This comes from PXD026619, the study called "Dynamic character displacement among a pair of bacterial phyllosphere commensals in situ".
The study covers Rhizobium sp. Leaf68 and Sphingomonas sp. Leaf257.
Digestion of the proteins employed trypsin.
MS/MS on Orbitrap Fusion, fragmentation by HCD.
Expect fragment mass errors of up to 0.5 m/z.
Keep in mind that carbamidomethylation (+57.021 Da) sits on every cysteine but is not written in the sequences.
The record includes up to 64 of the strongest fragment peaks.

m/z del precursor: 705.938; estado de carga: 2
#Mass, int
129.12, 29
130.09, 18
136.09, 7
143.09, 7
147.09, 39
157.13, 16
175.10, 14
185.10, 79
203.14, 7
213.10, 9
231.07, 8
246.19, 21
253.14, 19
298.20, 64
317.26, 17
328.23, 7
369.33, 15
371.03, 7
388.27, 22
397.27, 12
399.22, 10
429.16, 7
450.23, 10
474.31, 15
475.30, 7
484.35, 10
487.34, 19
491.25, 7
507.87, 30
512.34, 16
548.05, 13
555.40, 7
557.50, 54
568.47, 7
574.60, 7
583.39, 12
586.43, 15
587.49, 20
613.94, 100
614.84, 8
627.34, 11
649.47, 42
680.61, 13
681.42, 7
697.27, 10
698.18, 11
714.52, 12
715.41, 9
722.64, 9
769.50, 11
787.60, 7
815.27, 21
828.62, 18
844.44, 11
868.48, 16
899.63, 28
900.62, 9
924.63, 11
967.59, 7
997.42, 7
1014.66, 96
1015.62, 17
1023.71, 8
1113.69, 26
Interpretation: LALVDANKVVAAVK
Probability: 0.99
Matched intensity: 72% | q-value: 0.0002 | Neutral mass: 1409.861 Da | Order taken from the database: none
Fragment annotation:
613.94: y12++
1014.66: y10
185.10: b2
298.20: b3
557.50: y11++
649.47: y13++
147.09: y1
507.87: y10++
129.12: y1-H2O
899.63: y9
1113.69: y11
388.27: y4
246.19: y2
487.34: y5
828.62: y8
1015.62: y10 iso1
317.26: y3
157.13: a2
512.34: b5
586.43: y6
369.33: a4
548.05: b11++
714.52: y7
583.39: b6
397.27: b4
924.63: b9
484.35: a5
450.23: y9++
900.62: y9 iso1
1023.71: b10
555.40: a6
568.47: y6-H2O